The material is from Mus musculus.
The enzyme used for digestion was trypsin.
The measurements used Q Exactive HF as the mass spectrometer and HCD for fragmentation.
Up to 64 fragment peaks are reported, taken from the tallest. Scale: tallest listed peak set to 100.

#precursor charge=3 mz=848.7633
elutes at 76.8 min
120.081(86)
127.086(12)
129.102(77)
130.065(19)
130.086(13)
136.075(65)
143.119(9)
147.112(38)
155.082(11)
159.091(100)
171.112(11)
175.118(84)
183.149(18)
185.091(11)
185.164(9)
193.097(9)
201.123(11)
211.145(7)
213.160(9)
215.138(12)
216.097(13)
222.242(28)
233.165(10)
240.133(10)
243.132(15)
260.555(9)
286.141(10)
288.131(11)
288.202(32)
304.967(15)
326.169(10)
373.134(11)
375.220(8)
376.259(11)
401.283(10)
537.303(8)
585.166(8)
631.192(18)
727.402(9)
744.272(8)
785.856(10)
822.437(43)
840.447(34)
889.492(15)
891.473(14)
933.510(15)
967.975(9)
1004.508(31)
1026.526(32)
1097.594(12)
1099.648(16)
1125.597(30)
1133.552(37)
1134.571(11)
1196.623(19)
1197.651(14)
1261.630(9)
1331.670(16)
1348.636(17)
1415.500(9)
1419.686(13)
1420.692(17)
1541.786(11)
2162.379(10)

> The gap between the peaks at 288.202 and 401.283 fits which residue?
The two peaks differ by 113.081; this matches leucine or isoleucine (L/I), residue mass 113.084.

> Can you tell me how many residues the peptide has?
A total of 22 residues.

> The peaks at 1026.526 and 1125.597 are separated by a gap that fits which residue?
The step is 99.071; valine (V) has residue mass 99.068 and matches it.

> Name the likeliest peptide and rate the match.
RPLGDSLTWVASQEDTNC[Carbamidomethyl]ILLR (confidence 99%)

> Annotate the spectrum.
W immonium 159.091, y1+ 175.118, y2+ 288.202, int(QED) 373.134, y3+ 401.283, b8-H2O+ 822.437, b8+ 840.447, y7+ 889.492, y8+ 1004.508, b9+ 1026.526, a10+ 1097.594, b10+ 1125.597, y9+ 1133.552, b11+ 1196.623, y10+ 1261.630, y11+ 1348.636, y12+ 1419.686, y12+ isotope 1420.692

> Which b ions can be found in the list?
b8, b9, b10 and b11.

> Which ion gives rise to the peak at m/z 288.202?
The m/z 288.202 peak is y2+, meaning the last 2 residues (LR), charge 1+.